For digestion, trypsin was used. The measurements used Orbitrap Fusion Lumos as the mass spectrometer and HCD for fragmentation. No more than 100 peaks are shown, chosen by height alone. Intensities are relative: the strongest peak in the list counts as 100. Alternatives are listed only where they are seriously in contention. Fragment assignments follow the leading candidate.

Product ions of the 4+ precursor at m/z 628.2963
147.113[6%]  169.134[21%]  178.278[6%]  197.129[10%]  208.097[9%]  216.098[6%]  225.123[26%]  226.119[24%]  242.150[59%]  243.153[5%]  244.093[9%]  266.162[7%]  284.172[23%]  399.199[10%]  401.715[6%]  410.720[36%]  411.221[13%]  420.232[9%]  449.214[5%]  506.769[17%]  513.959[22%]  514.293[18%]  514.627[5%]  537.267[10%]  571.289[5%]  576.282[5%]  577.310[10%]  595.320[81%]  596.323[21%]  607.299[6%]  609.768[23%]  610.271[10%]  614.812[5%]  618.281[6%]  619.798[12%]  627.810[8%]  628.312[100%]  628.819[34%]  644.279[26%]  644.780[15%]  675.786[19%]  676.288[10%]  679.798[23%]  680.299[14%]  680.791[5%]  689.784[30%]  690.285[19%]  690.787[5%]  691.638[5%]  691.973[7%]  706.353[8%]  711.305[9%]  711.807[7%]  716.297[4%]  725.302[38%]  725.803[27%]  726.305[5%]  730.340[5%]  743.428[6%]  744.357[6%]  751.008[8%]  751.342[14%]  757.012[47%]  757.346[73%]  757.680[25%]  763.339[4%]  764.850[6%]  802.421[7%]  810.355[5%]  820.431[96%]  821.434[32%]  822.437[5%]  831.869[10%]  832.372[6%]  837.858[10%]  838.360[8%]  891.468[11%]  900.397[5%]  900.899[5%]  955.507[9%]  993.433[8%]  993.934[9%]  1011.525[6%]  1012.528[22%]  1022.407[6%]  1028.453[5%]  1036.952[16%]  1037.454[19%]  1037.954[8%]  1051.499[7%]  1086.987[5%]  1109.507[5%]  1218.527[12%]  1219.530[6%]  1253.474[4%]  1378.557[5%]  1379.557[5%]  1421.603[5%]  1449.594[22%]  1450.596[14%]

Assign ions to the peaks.
147.113 y1 +K; 284.172 y2 +H; 399.199 y3 +D; 595.320 y5 +PV; 820.431 y7 +PQ; 410.720 y7^2+; 891.468 y8 +A; 1051.499 y9 +C[Carbamidomethyl]; 763.339 y15^2+; 831.869 y16^2+ +H; 900.397 y17^2+ +H; 993.433 y18^2+ +W; 1036.952 y19^2+ +S; 691.638 y19^3+; 757.012 y21^3+ +PV; 242.150 b2 +IQ; 730.340 b14^2+; 810.355 b15^2+ +C[Carbamidomethyl]; 266.162 y2-18; 577.310 y5-18; 706.353 y6-17; 802.421 y7-18; 401.715 y7-18^2+; 1421.603 y14-17; 711.305 y14-17^2+; 225.123 b2-17; 169.134 int(PV-28); 197.129 int(PV); 216.098 int(GGT); 226.119 int(QP); 449.214 int(PVDH); 537.267 int(PQPVD); 607.299 int(PVSWH); 744.357 int(PVSWHH); 243.153 b2 iso1; 411.221 y7^2+ iso1; 596.323 y5 iso1; 691.973 y19^3+ iso1; 711.807 y14-17^2+ iso1; 757.346 y21^3+ iso1; 757.680 y21^3+ iso2; 821.434 y7 iso1; 822.437 y7 iso2; 832.372 y16^2+ iso1; 900.899 y17^2+ iso1; 993.934 y18^2+ iso1; 1037.454 y19^2+ iso1; 1037.954 y19^2+ iso2

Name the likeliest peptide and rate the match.
IQPVSWHHSGGTGDC[Carbamidomethyl]APQPVDHK
Estimated confidence: 0.99

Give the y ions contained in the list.
y1, y2, y3, y5, y7, y8, y9, y15, y16, y17, y18, y19 and y21.